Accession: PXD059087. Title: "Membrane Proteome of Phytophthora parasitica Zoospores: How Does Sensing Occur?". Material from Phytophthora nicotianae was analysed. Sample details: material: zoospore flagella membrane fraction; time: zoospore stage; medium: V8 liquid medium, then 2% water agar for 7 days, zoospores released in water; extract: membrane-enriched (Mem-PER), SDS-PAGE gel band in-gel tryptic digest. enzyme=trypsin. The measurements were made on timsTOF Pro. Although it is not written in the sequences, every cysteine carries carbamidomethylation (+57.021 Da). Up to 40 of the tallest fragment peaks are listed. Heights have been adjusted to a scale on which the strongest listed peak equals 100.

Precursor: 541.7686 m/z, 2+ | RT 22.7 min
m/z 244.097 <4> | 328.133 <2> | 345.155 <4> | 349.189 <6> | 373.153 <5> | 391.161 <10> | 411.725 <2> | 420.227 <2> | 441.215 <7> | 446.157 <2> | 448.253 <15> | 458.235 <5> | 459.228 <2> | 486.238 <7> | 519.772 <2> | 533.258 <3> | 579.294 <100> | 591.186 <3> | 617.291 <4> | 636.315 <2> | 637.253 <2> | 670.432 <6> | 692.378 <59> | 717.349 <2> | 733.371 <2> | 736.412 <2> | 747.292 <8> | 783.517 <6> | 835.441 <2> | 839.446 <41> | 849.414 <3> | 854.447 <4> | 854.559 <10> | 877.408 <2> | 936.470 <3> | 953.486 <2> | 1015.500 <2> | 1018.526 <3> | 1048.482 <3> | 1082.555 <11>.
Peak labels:
448.253  y4
579.294  y5
692.378  y6
839.446  y7
420.227  y7^2+
953.486  y8
391.161  b3
936.470  y8-17
373.153  b3-18
486.238  b4-18
533.258  parent-17^2+
Sequence: ENFIMVSSR
Confidence: near certain
Modified residues: none; Monoisotopic mass: 1081.5226 Da; Error: +0.0 ppm; Cleavages seen: 5 of 8; Precursor neutral mass: 1081.523 Da; Residues the ladder does not order: V6-R9